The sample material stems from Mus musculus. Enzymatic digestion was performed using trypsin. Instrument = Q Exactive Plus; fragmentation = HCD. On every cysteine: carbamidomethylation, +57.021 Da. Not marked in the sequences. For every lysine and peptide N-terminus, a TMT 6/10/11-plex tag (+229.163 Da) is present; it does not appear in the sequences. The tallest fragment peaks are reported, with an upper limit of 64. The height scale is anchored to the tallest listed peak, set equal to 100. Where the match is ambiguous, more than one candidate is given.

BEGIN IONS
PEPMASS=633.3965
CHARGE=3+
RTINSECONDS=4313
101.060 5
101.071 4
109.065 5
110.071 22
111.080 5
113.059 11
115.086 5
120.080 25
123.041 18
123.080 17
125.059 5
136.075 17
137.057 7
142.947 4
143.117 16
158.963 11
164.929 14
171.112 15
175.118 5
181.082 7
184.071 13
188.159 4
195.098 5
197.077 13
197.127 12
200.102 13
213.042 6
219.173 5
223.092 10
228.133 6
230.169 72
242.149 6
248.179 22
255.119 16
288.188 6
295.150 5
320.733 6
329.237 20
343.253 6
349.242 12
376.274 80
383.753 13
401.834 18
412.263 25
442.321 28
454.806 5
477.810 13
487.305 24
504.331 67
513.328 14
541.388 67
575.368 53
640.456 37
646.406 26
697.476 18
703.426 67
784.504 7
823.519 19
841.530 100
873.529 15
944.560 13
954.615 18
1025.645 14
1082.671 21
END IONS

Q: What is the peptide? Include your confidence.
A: VLVVGSGIAGLGAAQK, secure, 99%

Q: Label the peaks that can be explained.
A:
  101.071 Q immonium
  143.117 GI-CO internal
  171.112 GI internal
  200.102 AQ internal
  228.133 GLG internal
  230.169 cleaved tag
  242.149 GIA internal
  288.188 y3^2
  329.237 b1
  376.274 y1
  442.321 b2
  487.305 y2-NH3
  504.331 y2
  541.388 b3
  575.368 y3
  640.456 b4
  646.406 y4
  697.476 b5
  703.426 y5
  784.504 b6
  823.519 b7-H2O
  841.530 b7
  873.529 y7
  944.560 y8
  954.615 b8
  1025.645 b9
  1082.671 b10

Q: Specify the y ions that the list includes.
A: y1, y2, y3, y4, y5, y7 and y8.

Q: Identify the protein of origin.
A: Peroxisomal N(1)-acetyl-spermine/spermidine oxidase (Paox, Q8C0L6), residues 8 to 23.

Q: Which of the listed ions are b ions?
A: b1, b2, b3, b4, b5, b6, b7, b8, b9 and b10.

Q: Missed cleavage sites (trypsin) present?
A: No site was missed.